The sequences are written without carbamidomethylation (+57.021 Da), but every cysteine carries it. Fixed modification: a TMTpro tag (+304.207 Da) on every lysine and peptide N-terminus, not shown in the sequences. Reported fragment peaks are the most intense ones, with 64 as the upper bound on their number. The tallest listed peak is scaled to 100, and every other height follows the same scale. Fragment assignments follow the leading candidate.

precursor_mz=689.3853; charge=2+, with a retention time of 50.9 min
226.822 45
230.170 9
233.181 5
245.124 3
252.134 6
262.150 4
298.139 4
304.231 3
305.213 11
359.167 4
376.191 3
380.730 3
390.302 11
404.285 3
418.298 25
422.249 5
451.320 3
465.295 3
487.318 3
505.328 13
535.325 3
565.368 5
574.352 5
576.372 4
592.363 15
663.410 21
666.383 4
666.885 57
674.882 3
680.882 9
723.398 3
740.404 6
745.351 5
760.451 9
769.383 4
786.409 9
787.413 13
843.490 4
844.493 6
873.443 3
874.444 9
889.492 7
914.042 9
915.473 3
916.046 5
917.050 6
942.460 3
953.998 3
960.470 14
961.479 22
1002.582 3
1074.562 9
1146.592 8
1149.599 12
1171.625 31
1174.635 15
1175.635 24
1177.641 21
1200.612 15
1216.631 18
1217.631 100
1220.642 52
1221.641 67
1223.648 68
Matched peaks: 262.150: y(2) +SR, 376.191: y(3) +N, 786.409: y(7), 873.443: y(8) +S, 960.470: y(9) +S, 418.298: b(1) +L, 505.328: b(2) +S, 592.363: b(3) +S, 760.451: b(5) +PA, 889.492: b(6) +T[Formyl], 1002.582: b(7) +L, 245.124: y(2)-NH3, 359.167: y(3)-NH3, 769.383: y(7)-NH3, 942.460: y(9)-H2O, 487.318: b(2)-H2O, 574.352: b(3)-H2O, 390.302: a(1), 680.882: prec-NH3²⁺, 305.213: whole tag
First choice: LSSPAT[Formyl]LNSR
ID confidence: 90%
Close rivals: nothing close
Theoretical neutral mass: 1376.7584 Da; Precursor mass error: -1.7 ppm; Matched intensity: 18%; Bonds covered: 7 of 9; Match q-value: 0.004; Organism: Sus scrofa; Measured neutral mass: 1376.756 Da; Stretches of unproven order: P4-A5, S9-R10

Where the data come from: Digestion protease: trypsin. Measurements were performed with Orbitrap Fusion Lumos as the instrument.